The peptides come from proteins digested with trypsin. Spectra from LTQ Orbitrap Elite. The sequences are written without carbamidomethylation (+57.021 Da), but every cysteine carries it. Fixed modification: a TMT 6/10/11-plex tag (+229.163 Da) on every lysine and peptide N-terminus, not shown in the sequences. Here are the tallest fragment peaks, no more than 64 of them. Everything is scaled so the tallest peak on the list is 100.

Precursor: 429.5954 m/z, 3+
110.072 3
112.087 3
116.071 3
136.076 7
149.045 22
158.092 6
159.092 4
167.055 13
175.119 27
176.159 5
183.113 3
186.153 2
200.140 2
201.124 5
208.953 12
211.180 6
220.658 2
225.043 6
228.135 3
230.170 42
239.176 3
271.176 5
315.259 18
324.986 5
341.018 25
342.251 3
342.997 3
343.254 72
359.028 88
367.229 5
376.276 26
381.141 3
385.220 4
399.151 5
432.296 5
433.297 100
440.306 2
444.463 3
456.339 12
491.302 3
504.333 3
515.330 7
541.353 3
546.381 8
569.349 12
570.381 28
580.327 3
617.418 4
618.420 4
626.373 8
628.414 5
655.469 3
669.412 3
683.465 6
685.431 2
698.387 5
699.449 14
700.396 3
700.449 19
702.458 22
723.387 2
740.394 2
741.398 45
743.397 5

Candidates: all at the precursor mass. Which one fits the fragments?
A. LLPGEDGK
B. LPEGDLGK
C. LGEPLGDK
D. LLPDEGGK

The answer is B. b and y ion matches: 4 for A, 8 for B, 4 for C and 4 for D.

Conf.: 99%
Fragment matches: y2 433.30 | b1 343.25 | b5 741.40 | whole tag 230.17 | y1 376.28 | a1 315.26 | b3 569.35 | y3 546.38 | b4 626.37 | internal PEGD 399.15 | a3 541.35 | b5-18 723.39 | b2 440.31